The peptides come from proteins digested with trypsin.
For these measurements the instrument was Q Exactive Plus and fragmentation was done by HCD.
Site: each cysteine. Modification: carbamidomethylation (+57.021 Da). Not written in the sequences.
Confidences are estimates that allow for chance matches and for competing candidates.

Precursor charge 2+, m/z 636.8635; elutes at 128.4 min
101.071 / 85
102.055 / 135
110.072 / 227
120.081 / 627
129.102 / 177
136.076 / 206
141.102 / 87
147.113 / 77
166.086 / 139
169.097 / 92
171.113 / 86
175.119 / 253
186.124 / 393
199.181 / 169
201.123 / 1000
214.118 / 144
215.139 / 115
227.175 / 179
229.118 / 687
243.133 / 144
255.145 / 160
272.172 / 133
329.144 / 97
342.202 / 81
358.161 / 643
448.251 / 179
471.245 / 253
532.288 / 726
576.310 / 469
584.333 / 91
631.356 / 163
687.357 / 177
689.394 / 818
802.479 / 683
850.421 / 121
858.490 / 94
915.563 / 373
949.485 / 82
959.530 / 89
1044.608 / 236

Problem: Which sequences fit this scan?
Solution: DLELLIQTATR (99%)

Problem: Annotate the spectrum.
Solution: 201.123 a2; 689.394 y6; 229.118 b2; 802.479 y7; 358.161 b3; 576.310 y5; 915.563 y8; 471.245 b4; 175.119 y1; 1044.608 y9; 227.175 LL internal; 448.251 y4; 199.181 LL-28 internal; 243.133 LE internal; 102.055 Imm-E; 215.139 LE-28 internal; 584.333 b5; 101.071 Imm-Q